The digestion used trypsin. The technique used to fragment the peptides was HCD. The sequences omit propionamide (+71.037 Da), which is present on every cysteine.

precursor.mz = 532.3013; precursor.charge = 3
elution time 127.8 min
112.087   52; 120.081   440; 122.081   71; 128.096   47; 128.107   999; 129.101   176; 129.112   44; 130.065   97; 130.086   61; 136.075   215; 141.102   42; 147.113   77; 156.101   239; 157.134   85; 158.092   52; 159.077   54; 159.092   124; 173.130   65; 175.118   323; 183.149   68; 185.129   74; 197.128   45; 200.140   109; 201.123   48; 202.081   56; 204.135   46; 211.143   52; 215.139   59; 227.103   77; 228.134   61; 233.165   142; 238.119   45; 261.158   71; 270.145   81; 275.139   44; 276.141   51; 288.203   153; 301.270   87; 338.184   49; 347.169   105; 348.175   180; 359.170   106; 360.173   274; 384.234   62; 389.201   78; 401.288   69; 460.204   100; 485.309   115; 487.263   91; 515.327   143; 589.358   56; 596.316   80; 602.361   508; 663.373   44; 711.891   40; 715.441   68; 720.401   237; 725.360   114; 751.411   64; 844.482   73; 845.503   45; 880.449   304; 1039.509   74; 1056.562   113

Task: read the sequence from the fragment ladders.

Precursor at m/z 532.3013 and 3+, hence neutral mass 1593.882 Da.

Starting from water plus a proton (19.018), the y series reads from the C-terminus:
y1 175.118: +156.100 = R
y2 288.203: +113.085 = L/I
y3 401.288: +113.085 = L/I
y4 515.327: +114.039 = N
y5 602.361: +87.034 = S
y6 715.441: +113.080 = L/I
y7 844.482: +129.041 = E
y9 1056.562: +212.080 = a gap (could be D + P, in either order)
End of the y ladder to MH+: 538.33 = an open gap

The b ladder begins at 1.007 (a proton) and is read from the N-terminus:
b1 156.101: +155.094 = L/I with the terminal +42.01
b2 270.145: +114.044 = N
b? 751.411: +481.266 = an open gap
b? 880.449: +129.038 = E

Joining the ladders at b 270.145 and y 1056.562: 269.19 = a gap (could be L/I + R, in either order)

So far the sequence reads [Acetyl]-LN<269.19><212.080>ELSNLLR, with masses in place of the unread parts. L = Leu or Ile.

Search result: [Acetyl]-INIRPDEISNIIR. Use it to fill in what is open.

IR accounts for the 269.19 gap (calc. 269.185).
PD accounts for the 212.080 gap (calc. 212.080).
Calculated mass 1593.884 Da; observed 1593.882 Da.

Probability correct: 0.99
Fragment matches: 175.118 y1 | 288.203 y2 | 401.288 y3 | 515.327 y4 | 602.361 y5 | 715.441 y6 | 844.482 y7 | 1056.562 y9 | 663.373 y11++ | 720.401 y12++ | 156.101 b1 | 270.145 b2 | 751.411 b6 | 880.449 b7 | 158.092 y1-NH3 | 711.891 y12-NH3++ | 261.158 b4-H2O++ | 128.107 a1 | 173.130 int(IS-CO) | 200.140 int(NI-CO) | 201.123 int(IS) | 202.081 int(SN) | 228.134 int(NI) | 384.234 int(NIR) | 112.087 R-NH3 immonium | 129.112 R immonium